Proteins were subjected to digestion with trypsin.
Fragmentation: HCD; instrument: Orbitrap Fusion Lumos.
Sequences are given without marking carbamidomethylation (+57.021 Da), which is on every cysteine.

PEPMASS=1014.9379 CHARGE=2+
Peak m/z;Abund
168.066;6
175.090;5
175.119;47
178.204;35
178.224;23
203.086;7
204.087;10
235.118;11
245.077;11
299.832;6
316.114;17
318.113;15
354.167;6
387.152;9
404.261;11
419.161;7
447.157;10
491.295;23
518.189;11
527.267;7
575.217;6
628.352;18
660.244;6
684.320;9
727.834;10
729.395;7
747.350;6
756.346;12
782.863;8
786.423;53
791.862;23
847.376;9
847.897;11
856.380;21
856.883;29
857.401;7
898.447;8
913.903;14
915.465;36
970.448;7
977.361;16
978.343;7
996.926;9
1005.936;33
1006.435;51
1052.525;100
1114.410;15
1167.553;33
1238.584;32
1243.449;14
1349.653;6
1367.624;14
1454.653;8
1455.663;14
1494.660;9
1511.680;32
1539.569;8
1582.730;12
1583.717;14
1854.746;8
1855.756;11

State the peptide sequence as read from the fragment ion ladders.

The neutral mass of the precursor (m/z 1014.9379, 2+) is 2027.861 Da.

y fragments, read from the C-terminus, starting with one water and one proton (19.018):
y1 175.119: +156.101 = R
y3 404.261: +229.142 = a gap, perhaps K + T
y4 491.295: +87.034 = S
y5 628.352: +137.057 = H
y6 729.395: +101.043 = T
y7 786.423: +57.028 = G
y8 915.465: +129.042 = E
y9 1052.525: +137.060 = H
y10 1167.553: +115.028 = D
y11 1238.584: +71.031 = A
y12 1367.624: +129.040 = E
y13 1454.653: +87.029 = S
y14 1511.680: +57.027 = G
y15 1582.730: +71.050 = A
Subtracting the last y ion from MH+: 446.14 = an open gap

The b-ion series, read from the N-terminus, with a start of 1.007 (one proton):
b2 203.086: +202.079 = a gap, perhaps A + M, or D + S, or T + T
b3 318.113: +115.027 = D
b4 447.157: +129.044 = E
b5 518.189: +71.032 = A
b6 575.217: +57.028 = G
b(n) 977.361: +402.144 = an open gap
b(n) 1114.410: +137.049 = H
b(n) 1243.449: +129.039 = E
b(n) 1854.746: +611.297 = an open gap
Spacing between the final b ion and MH+ minus water: 156.11 = R

Putting the steps together: <gap 202.079>DEAGSEADHEGTHS<gap 229.142>R. This is not a full sequence.

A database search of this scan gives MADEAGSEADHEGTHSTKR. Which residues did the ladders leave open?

The gap of 202.079 is MA, calculated 202.078.
The gap of 229.142 is TK, calculated 229.143.
The whole peptide comes to 2027.860 Da, against 2027.861 measured.

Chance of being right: 0.99
Ion assignments: a2 at 175.09 | y1 at 175.12 | b2 at 203.09 | internal DE at 245.08 | internal ADE at 316.11 | b3 at 318.11 | internal ADEA at 387.15 | y3 at 404.26 | a4 at 419.16 | b4 at 447.16 | y4 at 491.30 | b5 at 518.19 | b6 at 575.22 | y5 at 628.35 | y12++ at 684.32 | y13++ at 727.83 | y6 at 729.40 | y14-H2O++ at 747.35 | y14++ at 756.35 | y15-H2O++ at 782.86 | y7 at 786.42 | y15++ at 791.86 | y16-H2O++ at 847.38 | y16++ at 856.38 | y16++ M+1 at 856.88 | y8-NH3 at 898.45 | y17++ at 913.90 | y8 at 915.47 | b10 at 977.36 | precursor-H2O++ at 1005.94 | precursor-NH3++ at 1006.44 | y9 at 1052.53 | b11 at 1114.41 | y10 at 1167.55 | y11 at 1238.58 | b12 at 1243.45 | y12 at 1367.62 | y13 at 1454.65 | y13 M+1 at 1455.66 | y14-NH3 at 1494.66 | y14 at 1511.68 | y15 at 1582.73 | b18 at 1854.75 | b18 M+1 at 1855.76